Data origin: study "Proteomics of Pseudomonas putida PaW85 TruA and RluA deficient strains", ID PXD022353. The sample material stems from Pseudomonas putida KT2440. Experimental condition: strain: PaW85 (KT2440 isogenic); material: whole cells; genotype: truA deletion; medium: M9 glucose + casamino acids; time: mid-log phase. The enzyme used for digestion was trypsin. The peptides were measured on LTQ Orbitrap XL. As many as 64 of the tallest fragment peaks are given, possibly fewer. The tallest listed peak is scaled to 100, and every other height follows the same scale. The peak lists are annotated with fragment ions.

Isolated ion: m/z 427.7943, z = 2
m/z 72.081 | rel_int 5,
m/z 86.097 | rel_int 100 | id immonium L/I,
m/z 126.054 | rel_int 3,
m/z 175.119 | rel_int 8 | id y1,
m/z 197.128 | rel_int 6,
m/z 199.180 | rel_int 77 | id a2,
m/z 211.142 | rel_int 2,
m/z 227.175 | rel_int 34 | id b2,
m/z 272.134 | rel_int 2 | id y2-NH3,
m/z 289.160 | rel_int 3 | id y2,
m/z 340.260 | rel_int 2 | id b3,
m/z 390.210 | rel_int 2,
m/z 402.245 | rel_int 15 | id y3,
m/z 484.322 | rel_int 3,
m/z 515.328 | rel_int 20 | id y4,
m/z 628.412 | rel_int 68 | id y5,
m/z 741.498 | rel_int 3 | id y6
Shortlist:
#1 LILLINR - confident
Elemental formula: C40H75N11O9
Theoretical neutral mass: 853.5749 Da
Error: -1.0 ppm
Bond coverage: 6 of 6
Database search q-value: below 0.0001
Organism: Pseudomonas putida
Measured neutral mass: 853.574 Da
Order not fixed by the main ion series: none